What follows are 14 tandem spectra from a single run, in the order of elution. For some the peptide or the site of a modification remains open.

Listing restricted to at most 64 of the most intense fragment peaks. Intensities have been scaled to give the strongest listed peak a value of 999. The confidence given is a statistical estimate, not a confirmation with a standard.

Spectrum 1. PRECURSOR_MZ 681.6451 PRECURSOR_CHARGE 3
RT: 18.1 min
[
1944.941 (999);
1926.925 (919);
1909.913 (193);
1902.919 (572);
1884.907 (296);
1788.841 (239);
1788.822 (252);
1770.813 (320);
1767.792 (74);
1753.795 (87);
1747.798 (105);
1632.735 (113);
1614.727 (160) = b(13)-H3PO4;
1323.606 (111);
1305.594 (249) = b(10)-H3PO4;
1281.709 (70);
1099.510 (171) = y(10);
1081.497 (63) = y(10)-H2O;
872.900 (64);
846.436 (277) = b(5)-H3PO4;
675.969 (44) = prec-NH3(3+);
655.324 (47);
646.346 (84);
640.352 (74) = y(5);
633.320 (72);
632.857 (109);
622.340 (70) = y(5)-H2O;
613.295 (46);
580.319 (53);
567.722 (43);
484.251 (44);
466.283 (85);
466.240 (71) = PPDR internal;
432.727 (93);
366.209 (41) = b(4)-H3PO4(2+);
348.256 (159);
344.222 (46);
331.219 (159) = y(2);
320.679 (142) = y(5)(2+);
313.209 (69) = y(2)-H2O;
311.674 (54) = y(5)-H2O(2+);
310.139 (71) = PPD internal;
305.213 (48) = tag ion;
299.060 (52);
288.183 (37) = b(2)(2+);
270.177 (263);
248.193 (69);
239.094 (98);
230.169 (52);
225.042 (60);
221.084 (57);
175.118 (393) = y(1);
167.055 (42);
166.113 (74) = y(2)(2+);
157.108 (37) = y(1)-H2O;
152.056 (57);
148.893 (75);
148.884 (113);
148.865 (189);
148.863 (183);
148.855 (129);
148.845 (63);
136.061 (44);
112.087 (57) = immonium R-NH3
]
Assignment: (+304.21)-NRSS(+79.97)DGGSEEPPDRR 45% or (+304.21)-NRS(+79.97)SDGGSEEPPDRR 40%
Source protein: Protein TANC2 (Tanc2, A2A690) | Position in protein: 19-33

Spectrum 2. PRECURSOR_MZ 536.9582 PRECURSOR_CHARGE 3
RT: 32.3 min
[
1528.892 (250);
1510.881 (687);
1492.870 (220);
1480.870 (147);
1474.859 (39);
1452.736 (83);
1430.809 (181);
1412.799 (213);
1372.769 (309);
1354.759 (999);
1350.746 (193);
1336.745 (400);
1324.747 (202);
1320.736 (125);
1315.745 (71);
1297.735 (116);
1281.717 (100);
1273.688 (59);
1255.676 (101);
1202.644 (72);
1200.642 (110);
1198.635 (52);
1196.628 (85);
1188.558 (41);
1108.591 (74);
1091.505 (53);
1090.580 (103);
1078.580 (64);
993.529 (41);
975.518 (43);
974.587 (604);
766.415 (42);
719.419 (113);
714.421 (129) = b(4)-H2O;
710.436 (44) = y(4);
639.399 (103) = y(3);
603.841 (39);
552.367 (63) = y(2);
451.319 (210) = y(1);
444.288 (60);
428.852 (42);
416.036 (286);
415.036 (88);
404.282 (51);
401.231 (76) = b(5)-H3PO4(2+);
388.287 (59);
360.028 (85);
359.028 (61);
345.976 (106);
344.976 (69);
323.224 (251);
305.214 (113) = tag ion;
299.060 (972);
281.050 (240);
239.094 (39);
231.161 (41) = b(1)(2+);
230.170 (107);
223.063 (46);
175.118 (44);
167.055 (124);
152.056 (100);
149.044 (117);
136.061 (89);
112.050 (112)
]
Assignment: (+304.21)-RPSSS(+79.97)ASTK(+304.21) 30% or (+304.21)-RPSS(+79.97)SASTK(+304.21) 30% or (+304.21)-RPS(+79.97)SSASTK(+304.21) 25%
Source protein: Sorbin and SH3 domain-containing protein 1 (Sorbs1, Q62417) | Position in protein: 468-476

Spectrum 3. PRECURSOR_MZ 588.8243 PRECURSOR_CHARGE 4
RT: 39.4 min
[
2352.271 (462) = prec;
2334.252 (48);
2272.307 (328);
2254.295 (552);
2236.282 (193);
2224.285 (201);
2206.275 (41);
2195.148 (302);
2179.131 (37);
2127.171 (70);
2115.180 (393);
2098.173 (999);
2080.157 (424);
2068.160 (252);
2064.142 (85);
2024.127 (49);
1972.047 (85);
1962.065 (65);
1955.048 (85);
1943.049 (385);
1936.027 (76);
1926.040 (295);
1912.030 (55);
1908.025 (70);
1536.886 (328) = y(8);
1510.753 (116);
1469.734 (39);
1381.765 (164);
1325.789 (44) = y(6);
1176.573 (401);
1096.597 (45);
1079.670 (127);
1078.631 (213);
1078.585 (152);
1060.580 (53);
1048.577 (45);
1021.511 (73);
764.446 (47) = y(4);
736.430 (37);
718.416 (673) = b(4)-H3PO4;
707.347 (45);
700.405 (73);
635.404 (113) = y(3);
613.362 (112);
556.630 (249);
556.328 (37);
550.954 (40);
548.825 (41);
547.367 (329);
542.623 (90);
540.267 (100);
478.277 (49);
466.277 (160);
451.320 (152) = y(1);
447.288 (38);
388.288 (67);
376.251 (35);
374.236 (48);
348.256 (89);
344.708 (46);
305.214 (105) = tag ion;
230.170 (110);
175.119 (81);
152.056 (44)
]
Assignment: (+304.21)-RTSS(+79.97)PNK(+304.21)EESPK(+304.21) 75% or (+304.21)-RTS(+79.97)SPNK(+304.21)EESPK(+304.21) 10%
Source protein: Poly(A) polymerase alpha (Papola, Q61183) | Position in protein: 645-656

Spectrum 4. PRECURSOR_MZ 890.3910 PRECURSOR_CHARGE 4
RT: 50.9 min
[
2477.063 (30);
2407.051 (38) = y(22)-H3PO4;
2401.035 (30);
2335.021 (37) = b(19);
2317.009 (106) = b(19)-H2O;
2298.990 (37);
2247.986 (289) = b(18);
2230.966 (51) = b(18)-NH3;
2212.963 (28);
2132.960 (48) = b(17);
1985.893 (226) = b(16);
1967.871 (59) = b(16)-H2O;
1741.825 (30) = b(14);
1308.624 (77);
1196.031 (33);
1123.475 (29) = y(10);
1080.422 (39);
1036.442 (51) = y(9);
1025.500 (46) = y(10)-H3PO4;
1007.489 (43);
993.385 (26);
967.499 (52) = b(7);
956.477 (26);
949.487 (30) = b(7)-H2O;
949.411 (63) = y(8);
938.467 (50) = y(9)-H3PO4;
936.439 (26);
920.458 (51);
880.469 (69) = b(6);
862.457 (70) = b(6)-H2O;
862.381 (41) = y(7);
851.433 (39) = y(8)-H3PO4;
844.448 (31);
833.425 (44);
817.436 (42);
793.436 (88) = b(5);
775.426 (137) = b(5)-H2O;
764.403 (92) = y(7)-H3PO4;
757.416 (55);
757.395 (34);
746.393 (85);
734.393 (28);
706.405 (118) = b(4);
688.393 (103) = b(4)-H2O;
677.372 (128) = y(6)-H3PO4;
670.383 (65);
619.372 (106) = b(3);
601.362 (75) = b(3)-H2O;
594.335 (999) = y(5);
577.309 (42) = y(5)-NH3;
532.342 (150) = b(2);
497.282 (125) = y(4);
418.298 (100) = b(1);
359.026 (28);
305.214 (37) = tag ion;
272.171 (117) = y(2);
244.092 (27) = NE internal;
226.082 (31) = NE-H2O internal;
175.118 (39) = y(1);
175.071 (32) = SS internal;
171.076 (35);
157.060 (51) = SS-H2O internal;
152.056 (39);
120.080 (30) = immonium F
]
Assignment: (+304.21)-LNSSSSSSNSSNEREDFDSTSSSST(+79.97)PPQPR 95%
Mods: a TMTpro tag on the N-terminus and phosphorylation on T25 | Molecular formula: C132[13C]7H222N41[15N]2O64P | Cleavages seen: 20 of 29 | Source protein: Cullin-4B (Cul4b, A2A432) | Position in protein: 116-145

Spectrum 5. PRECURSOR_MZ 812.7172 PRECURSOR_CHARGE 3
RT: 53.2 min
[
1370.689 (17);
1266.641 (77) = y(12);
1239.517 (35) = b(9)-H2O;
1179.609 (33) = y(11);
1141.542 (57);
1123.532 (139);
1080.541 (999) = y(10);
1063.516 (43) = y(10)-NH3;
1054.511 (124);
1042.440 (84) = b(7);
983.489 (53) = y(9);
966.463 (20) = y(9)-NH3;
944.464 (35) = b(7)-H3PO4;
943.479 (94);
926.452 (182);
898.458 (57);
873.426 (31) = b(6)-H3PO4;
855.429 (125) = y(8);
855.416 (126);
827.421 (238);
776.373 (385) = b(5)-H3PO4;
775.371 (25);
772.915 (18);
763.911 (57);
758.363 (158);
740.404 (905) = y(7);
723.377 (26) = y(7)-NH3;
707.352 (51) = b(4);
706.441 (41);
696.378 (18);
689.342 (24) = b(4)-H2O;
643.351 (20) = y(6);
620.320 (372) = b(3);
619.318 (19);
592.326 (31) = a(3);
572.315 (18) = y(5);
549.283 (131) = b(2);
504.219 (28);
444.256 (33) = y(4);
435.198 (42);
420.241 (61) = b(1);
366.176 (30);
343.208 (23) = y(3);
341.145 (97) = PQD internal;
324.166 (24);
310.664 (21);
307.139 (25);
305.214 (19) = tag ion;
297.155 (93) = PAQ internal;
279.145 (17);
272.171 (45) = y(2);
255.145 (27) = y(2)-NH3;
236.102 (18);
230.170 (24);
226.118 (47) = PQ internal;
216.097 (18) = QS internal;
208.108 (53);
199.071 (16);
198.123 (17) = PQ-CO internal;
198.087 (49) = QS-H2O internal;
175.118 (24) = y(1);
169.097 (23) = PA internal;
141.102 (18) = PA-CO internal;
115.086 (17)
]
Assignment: (+304.21)-DEASS(+79.97)PAQSVPQDPAQTAPR 99%
Mods: a TMTpro tag on the N-terminus and phosphorylation on S5 | Molecular formula: C92[13C]7H160N27[15N]2O40P | Cleavages seen: 17 of 19 | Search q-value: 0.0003

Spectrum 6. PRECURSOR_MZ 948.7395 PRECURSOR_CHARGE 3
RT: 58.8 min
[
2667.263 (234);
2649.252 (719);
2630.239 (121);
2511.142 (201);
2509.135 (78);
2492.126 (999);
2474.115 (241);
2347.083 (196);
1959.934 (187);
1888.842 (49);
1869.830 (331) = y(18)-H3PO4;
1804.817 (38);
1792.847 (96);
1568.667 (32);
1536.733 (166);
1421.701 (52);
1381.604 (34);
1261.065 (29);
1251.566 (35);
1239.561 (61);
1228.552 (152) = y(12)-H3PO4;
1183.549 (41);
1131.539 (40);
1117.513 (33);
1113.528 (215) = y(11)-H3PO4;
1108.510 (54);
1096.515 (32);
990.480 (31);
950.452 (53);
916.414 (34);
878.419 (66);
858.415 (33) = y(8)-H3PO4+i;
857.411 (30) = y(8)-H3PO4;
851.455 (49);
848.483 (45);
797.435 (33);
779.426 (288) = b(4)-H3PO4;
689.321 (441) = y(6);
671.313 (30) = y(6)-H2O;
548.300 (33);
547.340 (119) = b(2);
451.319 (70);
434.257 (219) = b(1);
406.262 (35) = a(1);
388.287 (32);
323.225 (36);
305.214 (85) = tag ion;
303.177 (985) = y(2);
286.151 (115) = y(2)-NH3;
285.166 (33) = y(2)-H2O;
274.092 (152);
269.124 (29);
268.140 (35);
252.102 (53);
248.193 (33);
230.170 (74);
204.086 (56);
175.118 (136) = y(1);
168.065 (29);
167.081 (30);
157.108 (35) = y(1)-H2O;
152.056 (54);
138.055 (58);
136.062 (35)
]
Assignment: (+304.21)-ELYS(+79.97)PSGERDDAGQVS(+79.97)PSSDQR 50% or (+304.21)-ELYSPS(+79.97)GERDDAGQVS(+79.97)PSSDQR 35%
Source protein: Synemin (Synm, Q70IV5) | Position in protein: 1072-1093

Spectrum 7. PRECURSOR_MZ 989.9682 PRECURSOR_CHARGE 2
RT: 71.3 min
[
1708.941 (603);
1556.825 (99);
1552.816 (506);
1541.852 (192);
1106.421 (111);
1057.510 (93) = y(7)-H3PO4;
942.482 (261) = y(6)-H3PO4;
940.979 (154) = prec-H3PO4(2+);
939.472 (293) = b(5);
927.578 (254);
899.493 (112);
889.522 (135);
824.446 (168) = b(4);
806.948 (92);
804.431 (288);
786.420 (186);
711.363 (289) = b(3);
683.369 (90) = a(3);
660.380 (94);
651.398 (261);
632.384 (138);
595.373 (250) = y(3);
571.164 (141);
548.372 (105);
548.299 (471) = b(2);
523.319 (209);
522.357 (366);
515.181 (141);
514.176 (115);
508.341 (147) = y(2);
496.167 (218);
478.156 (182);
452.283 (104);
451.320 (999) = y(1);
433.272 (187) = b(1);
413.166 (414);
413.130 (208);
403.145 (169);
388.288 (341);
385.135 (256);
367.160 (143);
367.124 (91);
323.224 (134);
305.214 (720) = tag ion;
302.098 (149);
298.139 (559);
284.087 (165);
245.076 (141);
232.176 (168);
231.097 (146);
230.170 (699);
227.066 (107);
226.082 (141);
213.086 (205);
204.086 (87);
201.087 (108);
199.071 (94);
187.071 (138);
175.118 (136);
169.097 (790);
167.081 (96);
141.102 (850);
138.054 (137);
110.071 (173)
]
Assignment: (+304.21)-QDYIDYS(+79.97)DSGK(+304.21) 98%
Mods: a TMTpro tag on the N-terminus, phosphorylation on S7 and a TMTpro tag on K11 | Molecular formula: C71[13C]14H130N15[15N]4O32P | Cleavages seen: 8 of 10 | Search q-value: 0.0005 | Source protein: H/ACA ribonucleoprotein complex subunit DKC1 (Dkc1, Q9ESX5) | Position in protein: 414-424

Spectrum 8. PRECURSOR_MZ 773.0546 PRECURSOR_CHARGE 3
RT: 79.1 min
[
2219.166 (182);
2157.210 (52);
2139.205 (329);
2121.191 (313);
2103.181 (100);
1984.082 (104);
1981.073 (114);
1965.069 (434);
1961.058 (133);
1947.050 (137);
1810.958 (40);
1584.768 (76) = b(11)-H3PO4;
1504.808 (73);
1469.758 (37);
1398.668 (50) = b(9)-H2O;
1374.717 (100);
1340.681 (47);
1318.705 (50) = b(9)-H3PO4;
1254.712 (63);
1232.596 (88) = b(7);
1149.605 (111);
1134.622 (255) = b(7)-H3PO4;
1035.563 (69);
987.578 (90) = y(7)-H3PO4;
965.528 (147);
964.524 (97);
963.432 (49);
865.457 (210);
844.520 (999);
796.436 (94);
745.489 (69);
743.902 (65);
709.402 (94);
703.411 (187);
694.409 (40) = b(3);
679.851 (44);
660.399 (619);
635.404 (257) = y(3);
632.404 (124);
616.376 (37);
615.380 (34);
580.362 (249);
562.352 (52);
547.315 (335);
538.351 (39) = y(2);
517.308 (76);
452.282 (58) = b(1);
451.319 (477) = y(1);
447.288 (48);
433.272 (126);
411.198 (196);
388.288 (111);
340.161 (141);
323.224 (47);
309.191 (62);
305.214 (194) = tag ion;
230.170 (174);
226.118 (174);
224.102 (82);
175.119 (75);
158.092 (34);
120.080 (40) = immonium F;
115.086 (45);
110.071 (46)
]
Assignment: (+304.21)-FLEQSRS(+79.97)PSVS(+79.97)PSK(+304.21) 60% or (+304.21)-FLEQS(+79.97)RSPSVS(+79.97)PSK(+304.21) 35%
Source protein: Syndetin (Vps50, Q8CI71) | Position in protein: 488-501

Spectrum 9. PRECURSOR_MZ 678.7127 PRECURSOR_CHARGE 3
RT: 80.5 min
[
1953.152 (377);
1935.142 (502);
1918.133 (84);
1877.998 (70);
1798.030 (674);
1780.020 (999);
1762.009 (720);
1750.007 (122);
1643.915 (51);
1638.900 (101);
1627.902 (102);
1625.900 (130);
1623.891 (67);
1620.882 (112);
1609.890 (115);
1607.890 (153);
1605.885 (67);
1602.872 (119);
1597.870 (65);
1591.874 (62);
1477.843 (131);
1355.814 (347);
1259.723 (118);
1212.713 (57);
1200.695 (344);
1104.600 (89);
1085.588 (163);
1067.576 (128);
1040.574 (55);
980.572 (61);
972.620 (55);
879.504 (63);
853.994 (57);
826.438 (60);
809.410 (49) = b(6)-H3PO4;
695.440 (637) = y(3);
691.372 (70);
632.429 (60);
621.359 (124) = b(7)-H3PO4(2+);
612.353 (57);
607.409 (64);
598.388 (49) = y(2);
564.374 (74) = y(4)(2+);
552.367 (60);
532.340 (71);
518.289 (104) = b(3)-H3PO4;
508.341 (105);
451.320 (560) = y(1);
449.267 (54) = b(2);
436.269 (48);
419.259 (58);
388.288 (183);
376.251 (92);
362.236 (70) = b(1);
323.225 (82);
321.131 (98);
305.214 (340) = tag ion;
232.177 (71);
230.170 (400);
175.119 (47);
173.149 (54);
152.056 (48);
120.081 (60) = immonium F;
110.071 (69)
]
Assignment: (+304.21)-GSS(+79.97)SGFK(+304.21)PFK(+304.21) 60% or (+304.21)-GSSS(+79.97)GFK(+304.21)PFK(+304.21) 35%
Source protein: SAFB-like transcription modulator (Sltm, Q8CH25) | Position in protein: 1015-1024

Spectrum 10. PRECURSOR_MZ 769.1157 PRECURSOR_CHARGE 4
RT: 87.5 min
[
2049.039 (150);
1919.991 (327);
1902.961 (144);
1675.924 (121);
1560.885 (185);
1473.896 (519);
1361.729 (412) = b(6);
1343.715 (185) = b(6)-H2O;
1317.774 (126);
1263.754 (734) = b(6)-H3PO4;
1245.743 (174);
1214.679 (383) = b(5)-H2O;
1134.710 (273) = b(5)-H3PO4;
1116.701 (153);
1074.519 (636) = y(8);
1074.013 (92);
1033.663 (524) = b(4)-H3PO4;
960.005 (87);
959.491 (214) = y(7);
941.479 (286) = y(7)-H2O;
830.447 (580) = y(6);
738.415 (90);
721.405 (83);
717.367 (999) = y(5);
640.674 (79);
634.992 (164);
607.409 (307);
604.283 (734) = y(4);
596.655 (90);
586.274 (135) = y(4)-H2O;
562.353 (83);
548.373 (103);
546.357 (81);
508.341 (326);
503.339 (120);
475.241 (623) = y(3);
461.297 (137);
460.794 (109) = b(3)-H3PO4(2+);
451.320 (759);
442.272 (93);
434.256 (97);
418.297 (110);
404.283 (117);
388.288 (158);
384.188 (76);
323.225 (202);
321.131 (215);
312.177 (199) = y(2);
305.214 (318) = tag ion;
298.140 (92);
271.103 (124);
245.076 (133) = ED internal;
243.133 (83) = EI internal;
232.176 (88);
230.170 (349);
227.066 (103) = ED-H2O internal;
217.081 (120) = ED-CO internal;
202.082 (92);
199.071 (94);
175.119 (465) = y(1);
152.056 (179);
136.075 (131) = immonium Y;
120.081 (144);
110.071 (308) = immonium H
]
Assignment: (+304.21)-K(+304.21)NS(+79.97)ITEIS(+79.97)DNEDELLEYHR 99%
Mods: a TMTpro tag on the N-terminus, a TMTpro tag on K1, phosphorylation on S3 and phosphorylation on S8 | Molecular formula: C113[13C]14H205N29[15N]4O50P2 | Cleavages seen: 9 of 18 | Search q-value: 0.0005 | Source protein: Pleckstrin homology-like domain family B member 1 (Phldb1, Q6PDH0) | Position in protein: 578-596

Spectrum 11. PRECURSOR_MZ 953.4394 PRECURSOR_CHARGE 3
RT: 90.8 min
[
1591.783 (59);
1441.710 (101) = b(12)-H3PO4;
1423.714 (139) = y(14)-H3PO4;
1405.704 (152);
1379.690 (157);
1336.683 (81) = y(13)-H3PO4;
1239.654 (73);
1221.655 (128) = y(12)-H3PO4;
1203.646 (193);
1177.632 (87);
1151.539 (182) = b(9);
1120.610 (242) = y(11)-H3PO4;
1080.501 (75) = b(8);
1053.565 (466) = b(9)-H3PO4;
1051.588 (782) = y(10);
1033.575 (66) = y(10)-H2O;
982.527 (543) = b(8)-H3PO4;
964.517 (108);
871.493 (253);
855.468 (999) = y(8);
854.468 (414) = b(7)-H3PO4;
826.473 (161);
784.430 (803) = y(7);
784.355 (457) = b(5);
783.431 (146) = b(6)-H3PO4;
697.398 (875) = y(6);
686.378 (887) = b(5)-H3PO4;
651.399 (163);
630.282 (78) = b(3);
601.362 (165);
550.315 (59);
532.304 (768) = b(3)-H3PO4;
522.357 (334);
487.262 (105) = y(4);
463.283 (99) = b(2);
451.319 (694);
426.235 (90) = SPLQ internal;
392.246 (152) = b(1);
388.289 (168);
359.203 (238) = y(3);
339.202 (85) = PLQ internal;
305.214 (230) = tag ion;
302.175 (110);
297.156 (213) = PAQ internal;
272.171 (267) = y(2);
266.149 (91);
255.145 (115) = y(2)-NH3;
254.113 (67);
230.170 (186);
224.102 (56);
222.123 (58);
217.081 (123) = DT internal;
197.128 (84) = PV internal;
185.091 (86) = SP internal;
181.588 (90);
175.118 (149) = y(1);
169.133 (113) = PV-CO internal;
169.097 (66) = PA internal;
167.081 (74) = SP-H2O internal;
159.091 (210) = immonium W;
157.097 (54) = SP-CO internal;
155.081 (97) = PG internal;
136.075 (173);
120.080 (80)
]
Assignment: (+304.21)-SAS(+79.97)PGPAQAWSDTS(+79.97)PVASPLQSPR 98%
Mods: a TMTpro tag on the N-terminus, phosphorylation on S3 and phosphorylation on S14 | Molecular formula: C111[13C]7H187N31[15N]2O45P2 | Cleavages seen: 14 of 23 | Source protein: Connector enhancer of kinase suppressor of Ras 1 (Cnksr1, A2A9K7) | Position in protein: 520-543

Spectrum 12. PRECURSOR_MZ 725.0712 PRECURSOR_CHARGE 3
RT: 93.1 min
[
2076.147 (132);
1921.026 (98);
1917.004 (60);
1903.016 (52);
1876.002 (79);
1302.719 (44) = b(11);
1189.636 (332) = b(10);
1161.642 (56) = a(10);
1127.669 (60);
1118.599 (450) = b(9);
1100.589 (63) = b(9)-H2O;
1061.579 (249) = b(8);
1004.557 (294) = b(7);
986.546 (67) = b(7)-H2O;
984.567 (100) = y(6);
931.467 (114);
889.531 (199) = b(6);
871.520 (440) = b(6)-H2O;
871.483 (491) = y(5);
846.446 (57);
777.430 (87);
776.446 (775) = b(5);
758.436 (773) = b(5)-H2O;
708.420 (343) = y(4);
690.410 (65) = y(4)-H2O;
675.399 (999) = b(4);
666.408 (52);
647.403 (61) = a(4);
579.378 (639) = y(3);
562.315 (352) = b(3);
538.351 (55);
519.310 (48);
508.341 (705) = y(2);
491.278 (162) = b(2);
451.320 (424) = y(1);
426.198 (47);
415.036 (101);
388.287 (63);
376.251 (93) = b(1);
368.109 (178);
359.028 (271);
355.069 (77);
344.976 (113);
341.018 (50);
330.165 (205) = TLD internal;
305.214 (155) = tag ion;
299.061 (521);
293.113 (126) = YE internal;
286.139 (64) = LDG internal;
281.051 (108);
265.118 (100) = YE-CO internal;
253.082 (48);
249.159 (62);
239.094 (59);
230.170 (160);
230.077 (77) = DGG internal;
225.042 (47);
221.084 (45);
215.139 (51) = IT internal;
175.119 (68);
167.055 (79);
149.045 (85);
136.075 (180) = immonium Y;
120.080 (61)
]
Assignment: (+304.21)-ADAITLDGGAIYEAGK(+304.21) 99%
Mods: a TMTpro tag on the N-terminus and a TMTpro tag on K16 | Molecular formula: C84[13C]14H159N19[15N]4O31 | Cleavages seen: 15 of 15 | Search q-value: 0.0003 | Source protein: Melanotransferrin (Meltf, Q9R0R1) | Position in protein: 72-87

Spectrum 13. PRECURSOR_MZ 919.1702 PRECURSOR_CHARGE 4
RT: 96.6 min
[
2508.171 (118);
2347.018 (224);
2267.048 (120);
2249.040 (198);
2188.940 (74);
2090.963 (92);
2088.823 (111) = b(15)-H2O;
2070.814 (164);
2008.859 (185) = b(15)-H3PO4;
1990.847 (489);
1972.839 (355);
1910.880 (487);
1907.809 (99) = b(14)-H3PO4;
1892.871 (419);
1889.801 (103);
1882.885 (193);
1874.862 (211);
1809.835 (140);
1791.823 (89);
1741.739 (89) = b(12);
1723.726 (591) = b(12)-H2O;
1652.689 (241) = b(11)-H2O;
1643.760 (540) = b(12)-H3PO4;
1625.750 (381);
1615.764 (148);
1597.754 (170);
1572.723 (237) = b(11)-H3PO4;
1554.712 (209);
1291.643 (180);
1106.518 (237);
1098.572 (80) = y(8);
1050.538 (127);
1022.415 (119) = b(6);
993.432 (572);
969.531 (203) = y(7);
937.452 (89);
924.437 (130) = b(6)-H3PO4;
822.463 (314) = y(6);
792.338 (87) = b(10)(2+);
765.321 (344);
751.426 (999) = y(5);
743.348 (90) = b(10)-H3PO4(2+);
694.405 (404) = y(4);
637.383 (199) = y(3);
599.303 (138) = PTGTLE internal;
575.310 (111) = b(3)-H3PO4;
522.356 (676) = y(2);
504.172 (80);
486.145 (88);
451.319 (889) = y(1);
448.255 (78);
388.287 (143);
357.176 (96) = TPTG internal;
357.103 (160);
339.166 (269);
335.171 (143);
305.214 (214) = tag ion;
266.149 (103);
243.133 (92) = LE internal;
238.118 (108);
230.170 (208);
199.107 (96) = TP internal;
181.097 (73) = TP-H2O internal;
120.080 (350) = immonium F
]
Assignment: (+304.21)-SNS(+79.97)FSDEREFSAPS(+79.97)TPTGTLEFAGGDAK(+304.21) 35% or (+304.21)-SNS(+79.97)FSDEREFSAPST(+79.97)PTGTLEFAGGDAK(+304.21) 20% or (+304.21)-S(+79.97)NSFSDEREFSAPS(+79.97)TPTGTLEFAGGDAK(+304.21) 15% or (+304.21)-S(+79.97)NSFSDEREFSAPST(+79.97)PTGTLEFAGGDAK(+304.21) 10%

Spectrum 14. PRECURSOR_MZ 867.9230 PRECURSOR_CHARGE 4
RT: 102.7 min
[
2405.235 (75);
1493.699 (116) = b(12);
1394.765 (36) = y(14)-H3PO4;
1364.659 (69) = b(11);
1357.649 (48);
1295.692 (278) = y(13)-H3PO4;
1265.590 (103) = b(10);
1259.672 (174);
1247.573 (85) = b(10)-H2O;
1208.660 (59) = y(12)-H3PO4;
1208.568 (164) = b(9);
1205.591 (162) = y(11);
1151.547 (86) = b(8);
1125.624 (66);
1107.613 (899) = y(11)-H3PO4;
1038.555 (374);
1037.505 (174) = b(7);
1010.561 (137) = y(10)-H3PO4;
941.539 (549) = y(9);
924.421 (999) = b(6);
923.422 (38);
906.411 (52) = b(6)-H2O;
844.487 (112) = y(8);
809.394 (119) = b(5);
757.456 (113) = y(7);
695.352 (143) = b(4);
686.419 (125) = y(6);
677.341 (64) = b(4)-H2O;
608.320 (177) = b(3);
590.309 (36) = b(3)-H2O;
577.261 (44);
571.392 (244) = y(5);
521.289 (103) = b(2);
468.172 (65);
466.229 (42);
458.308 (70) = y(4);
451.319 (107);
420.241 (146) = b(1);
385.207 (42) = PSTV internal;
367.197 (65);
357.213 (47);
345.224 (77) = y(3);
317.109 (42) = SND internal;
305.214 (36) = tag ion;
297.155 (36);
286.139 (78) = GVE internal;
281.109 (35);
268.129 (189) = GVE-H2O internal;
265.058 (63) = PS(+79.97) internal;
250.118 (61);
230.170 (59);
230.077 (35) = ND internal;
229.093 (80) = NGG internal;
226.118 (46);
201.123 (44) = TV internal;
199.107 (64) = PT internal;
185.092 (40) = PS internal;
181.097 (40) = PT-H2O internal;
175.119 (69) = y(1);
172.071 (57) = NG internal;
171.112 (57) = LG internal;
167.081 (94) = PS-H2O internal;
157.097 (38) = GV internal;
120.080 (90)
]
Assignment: (+304.21)-DTSSNDINGGVEPTPSTVSTPS(+79.97)PSADLLGLR 99%
Mods: a TMTpro tag on the N-terminus and phosphorylation on S22 | Molecular formula: C136[13C]7H236N37[15N]2O58P | Cleavages seen: 21 of 30 | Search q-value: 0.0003 | Source protein: AP-2 complex subunit alpha-1 (Ap2a1, P17426) | Position in protein: 634-664

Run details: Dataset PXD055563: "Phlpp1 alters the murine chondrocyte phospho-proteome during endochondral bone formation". The sample material stems from Mus musculus. Sample details: material: chondrocytes; extract: phosphopeptide enriched (Fe-NTA); fraction: 12. Digestion enzyme: trypsin. Spectrometer: Orbitrap Fusion Lumos.